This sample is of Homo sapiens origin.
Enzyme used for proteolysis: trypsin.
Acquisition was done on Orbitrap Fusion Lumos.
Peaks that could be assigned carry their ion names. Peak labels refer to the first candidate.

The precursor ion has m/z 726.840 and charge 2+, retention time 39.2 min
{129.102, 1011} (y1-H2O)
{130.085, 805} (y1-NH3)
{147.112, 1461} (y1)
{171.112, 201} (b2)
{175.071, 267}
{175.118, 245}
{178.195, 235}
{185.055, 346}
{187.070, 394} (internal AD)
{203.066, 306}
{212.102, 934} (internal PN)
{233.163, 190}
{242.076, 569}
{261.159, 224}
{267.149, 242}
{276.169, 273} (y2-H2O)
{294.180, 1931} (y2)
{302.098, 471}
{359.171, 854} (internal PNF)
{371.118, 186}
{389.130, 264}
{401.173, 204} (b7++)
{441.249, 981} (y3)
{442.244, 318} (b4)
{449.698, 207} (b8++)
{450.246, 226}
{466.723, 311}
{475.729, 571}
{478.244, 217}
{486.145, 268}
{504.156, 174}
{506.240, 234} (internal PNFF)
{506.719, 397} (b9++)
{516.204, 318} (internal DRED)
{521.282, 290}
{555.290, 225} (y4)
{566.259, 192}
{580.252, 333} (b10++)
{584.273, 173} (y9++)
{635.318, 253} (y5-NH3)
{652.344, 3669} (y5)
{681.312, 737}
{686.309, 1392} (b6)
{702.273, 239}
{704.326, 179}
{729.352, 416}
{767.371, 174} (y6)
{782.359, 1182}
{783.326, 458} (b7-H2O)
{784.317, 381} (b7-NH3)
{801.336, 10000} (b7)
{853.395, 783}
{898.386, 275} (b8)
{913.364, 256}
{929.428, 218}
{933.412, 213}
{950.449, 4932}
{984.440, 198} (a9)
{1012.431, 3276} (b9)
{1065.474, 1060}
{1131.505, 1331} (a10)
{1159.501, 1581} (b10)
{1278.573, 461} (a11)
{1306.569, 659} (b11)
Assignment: VADREDDPNFFK (high, 99%)
Modifications: none; Formula: C64H93N17O22; Calculated monoisotopic mass: 1451.6681 Da; Share of listed intensity explained: 69%; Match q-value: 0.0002; Order taken from the database: V1-A2, E5-D6